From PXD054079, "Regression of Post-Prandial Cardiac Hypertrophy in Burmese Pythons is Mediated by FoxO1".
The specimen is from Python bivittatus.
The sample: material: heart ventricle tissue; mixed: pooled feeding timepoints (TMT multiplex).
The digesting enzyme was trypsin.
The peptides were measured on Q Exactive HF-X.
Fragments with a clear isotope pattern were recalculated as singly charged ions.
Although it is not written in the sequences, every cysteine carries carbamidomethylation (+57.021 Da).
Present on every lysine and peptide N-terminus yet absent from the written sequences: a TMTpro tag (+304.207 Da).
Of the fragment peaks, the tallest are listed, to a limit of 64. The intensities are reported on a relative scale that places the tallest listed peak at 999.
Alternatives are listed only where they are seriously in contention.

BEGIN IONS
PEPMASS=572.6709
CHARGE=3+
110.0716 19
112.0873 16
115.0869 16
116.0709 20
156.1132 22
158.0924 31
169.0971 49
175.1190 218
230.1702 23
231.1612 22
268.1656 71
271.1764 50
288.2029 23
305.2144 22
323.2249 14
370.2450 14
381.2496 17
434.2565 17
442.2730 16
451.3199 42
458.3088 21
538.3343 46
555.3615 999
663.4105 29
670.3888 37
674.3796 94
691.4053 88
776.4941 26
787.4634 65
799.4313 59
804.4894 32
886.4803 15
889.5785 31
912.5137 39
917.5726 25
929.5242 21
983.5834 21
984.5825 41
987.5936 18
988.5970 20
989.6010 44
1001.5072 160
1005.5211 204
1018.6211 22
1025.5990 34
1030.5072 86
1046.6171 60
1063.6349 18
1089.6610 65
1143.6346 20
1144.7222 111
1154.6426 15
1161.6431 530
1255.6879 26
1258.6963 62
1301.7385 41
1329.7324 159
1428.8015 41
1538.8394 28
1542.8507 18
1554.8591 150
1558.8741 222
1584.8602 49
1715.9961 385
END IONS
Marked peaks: 112.0873 [imm. R-NH3]; 158.0924 [y1-NH3]; 169.0971 [int(PA)]; 175.1190 [y1]; 231.1612 [b1(2+)]; 268.1656 [int(PAV)]; 271.1764 [y2-NH3]; 288.2029 [y2]; 305.2144 [tag ion]; 370.2450 [y3-NH3]; 381.2496 [int(PAVI)]; 458.3088 [y4]; 538.3343 [y5-NH3]; 555.3615 [y5]; 663.4105 [a3]; 670.3888 [y6]; 674.3796 [b3-NH3]; 691.4053 [b3]; 776.4941 [a4]; 787.4634 [b4-NH3]; 799.4313 [y7]; 804.4894 [b4]; 889.5785 [a5]; 912.5137 [y8]; 917.5726 [b5]; 1018.6211 [a6]; 1025.5990 [y9]; 1046.6171 [b6]; 1143.6346 [b7-H2O]; 1154.6426 [y10]; 1161.6431 [b7]; 1255.6879 [y11]; 1258.6963 [b8]; 1301.7385 [a9]; 1329.7324 [b9]; 1428.8015 [b10]; 1715.9961 [parent]
First choice: RTELIEDPAVIR 99%
Modifications: only the fixed ones
Precursor error: +0.4 ppm
Explained intensity: 70%
Bond coverage: 11 of 11
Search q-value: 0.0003
From protein: NADH dehydrogenase [ubiquinone] 1 beta subcomplex subunit 4 (NDUFB4, A0A9F2N3P7)
Measured neutral mass: 1714.991 Da
Residues the ladder does not order: none